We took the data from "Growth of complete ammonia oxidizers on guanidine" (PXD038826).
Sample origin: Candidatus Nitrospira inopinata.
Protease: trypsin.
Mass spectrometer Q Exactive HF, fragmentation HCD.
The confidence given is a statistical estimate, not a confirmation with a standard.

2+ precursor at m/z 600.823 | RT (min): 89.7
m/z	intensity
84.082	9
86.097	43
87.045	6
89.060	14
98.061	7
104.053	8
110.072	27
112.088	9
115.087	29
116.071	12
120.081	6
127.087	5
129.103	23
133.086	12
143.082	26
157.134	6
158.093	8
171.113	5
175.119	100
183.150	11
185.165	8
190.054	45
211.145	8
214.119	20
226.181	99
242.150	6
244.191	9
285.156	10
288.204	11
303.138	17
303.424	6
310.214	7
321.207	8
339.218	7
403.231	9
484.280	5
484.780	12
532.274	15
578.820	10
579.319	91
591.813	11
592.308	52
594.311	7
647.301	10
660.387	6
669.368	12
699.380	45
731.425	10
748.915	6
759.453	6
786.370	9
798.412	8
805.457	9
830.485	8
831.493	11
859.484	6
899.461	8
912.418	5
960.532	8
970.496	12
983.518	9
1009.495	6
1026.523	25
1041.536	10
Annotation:
| m/z | ion |
|---|---|
| 175.119 | y1+ +R |
| 403.231 | y3+ +LD |
| 532.274 | y4+ +E |
| 647.301 | y5+ +D |
| 143.082 | b1+ +(+43.01)-V |
| 214.119 | b2+ +A |
| 285.156 | b3+ +A |
| 669.368 | b6+ +IRD |
| 798.412 | b7+ +E |
| 1026.523 | b9+ +LD |
| 158.093 | y1-NH3+ |
| 786.370 | y6-NH3+ |
| 899.461 | y7-NH3+ |
| 970.496 | y8-NH3+ |
| 1041.536 | y9-NH3+ |
| 1009.495 | b9-NH3+ |
| 115.087 | a1+ |
| 591.813 | precursor-H2O++ |
| 592.308 | precursor-NH3++ |
| 86.097 | imm(L/I) |
| 112.088 | imm(R-NH3) |
Potential peptides:
* (+43.01)-VAAIRDELDR 85%
PTMs: carbamylation on the N-terminus
Formula: C49H85N17O18
Calculated monoisotopic mass: 1199.6258 Da
Explained intensity: 40%
Cleavages seen: 7 of 9
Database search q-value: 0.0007
Protein's organism: Candidatus Nitrospira
Observed mass: 1199.631 Da
Residues whose order the peaks leave open: I4-R5, L8-D9